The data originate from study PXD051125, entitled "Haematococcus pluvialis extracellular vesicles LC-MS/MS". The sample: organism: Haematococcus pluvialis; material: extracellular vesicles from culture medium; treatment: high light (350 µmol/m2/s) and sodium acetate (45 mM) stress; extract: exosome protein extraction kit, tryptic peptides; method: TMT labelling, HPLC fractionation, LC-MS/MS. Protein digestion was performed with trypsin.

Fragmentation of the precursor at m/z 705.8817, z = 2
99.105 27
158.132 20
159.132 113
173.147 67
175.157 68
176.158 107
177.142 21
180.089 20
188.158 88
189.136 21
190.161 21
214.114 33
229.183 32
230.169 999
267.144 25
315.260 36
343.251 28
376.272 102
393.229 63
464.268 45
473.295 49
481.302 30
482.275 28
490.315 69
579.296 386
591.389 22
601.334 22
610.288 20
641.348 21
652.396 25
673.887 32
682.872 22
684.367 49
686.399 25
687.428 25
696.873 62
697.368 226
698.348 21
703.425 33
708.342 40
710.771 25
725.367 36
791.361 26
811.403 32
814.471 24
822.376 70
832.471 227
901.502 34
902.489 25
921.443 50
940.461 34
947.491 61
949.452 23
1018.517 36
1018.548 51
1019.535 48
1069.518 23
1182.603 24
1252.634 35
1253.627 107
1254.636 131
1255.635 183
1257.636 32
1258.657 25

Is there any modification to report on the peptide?
Yes, list a TMT 6/10/11-plex tag on the N-terminus, deamidation on N3 and a TMT 6/10/11-plex tag on K8.

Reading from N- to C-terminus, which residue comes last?
Lysine (K)

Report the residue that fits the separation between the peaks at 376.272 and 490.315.
The peaks are 114.043 apart, matching asparagine (N) with residue mass 114.043.

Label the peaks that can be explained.
y1 +K[TMT6plex] = 376.272 | y2 +N = 490.315 | y4 +NV = 703.425 | y5 +E = 832.471 | y6 +N[Deamidated] = 947.491 | y7 +A = 1018.517 | b1 +[TMT6plex]-Y = 393.229 | b2 +A = 464.268 | b3 +N[Deamidated] = 579.296 | b4 +E = 708.342 | b5 +N = 822.376 | b6 +V = 921.443 | y2-NH3 = 473.295 | y4-NH3 = 686.399 | precursor-H2O++ = 696.873 | precursor-NH3++ = 697.368 | whole tag = 230.169

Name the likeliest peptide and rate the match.
[TMT6plex]-YAN[Deamidated]ENVNK[TMT6plex] (prob. 99%)

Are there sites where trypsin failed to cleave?
Zero missed sites.

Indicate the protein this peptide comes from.
GTP-binding protein YPTC1 (HaLaN_01048, A0A699YAQ7, Haematococcus lacustris), residues 66 to 73.

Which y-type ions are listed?
y1, y2, y4, y5, y6 and y7.

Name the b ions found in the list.
b1, b2, b3, b4, b5 and b6.